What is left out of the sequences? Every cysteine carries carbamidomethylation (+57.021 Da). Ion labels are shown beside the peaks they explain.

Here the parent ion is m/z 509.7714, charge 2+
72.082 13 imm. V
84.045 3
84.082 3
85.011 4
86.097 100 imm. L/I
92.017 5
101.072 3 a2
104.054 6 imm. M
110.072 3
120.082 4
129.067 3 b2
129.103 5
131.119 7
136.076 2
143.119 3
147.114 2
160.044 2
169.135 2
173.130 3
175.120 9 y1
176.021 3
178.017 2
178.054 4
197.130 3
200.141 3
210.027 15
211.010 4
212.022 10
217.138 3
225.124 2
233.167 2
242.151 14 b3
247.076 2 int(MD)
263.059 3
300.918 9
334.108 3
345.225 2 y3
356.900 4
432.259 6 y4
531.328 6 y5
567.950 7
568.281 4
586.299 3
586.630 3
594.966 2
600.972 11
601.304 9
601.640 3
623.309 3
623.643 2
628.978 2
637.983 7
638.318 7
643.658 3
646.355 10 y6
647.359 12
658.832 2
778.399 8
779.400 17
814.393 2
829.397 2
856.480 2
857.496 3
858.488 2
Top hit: AGLMDVSGLR [0.99]
Modifications: none
Molecular formula: C42H75N13O14S
Theoretical neutral mass: 1017.5277 Da
Error: +0.5 ppm
Share of listed intensity explained: 42%
Bonds covered: 7 of 9
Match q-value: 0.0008

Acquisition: Protease: trypsin. Run on Q Exactive.